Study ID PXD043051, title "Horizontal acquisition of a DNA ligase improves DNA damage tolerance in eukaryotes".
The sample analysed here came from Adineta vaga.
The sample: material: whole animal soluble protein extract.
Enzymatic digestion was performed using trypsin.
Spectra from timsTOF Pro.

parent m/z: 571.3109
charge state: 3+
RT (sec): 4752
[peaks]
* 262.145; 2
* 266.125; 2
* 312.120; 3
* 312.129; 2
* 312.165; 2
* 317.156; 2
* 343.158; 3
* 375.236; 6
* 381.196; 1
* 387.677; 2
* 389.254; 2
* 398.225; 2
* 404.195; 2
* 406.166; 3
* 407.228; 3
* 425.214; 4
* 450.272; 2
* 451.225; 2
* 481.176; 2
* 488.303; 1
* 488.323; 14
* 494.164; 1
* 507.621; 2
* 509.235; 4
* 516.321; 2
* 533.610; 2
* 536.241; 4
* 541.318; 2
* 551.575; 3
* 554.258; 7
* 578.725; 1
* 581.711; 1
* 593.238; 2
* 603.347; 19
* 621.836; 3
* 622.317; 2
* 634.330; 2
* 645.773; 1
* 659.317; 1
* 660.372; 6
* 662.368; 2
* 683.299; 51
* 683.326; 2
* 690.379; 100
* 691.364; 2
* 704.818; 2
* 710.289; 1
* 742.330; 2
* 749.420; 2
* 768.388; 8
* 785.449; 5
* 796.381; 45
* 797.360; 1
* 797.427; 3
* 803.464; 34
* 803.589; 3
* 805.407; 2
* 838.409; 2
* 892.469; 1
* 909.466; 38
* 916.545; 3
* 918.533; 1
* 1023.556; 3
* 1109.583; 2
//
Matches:
1. SSHLEEILISDLISR [firm, 99%]
PTMs: none; Chemical formula: C74H126N20O26; Calculated mass: 1710.9152 Da; Precursor error: -2.5 ppm; Share of listed intensity explained: 78%; Cleavages seen: 10 of 14; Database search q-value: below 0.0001; Precursor neutral mass: 1710.911 Da; Order not fixed by the main ion series: S1-H3, I13-R15
Assignments: y3 at 375.236; y4 at 488.323; y5 at 603.347; y6 at 690.379; y7 at 803.464; y8 at 916.545; b3 at 312.129; b4 at 425.214; b5 at 554.258; b6 at 683.299; b7 at 796.381; b8 at 909.466; b10 at 1109.583; y7-H2O at 785.449; b5-H2O at 536.241; a7 at 768.388; int. HLEE at 509.235